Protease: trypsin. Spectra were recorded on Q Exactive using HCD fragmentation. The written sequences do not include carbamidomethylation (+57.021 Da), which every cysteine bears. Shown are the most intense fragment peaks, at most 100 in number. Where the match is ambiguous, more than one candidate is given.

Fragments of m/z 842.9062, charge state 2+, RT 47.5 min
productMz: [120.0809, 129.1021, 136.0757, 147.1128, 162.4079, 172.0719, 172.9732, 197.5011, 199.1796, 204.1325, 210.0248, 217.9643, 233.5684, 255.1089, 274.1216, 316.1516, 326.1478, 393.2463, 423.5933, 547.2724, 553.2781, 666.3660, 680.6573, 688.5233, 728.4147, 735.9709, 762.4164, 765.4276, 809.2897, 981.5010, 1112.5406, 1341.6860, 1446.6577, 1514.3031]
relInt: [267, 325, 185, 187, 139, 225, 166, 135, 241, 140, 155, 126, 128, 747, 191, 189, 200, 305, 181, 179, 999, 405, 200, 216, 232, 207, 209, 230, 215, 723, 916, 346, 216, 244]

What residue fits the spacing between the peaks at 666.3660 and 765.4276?
Delta = 99.0616; match: valine (V) (residue mass 99.0684).

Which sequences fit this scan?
{"GNTATQMSEVLCFVK": 0.99}

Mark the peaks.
{"y4": 553.2781, "y9": 1112.5406, "b3-H2O": 255.1089, "y8": 981.5010, "y5": 666.3660, "y1-H2O": 129.1021, "y3": 393.2463, "imm. F": 120.0809, "y6": 765.4276, "b2": 172.0719, "b4-H2O": 326.1478, "int LC": 274.1216, "int SEV": 316.1516, "y1": 147.1128}

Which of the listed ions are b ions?
b2.

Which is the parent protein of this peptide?
Serpin B6 (LOC106590292, A0ABM3E6J5), residues 48 to 62.

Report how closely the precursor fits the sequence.
Calculated m/z 842.9053 implies an error of +1.1 ppm.

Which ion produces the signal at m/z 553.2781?
m/z 553.2781: y4, the last 4 residues (CFVK), charge 1+.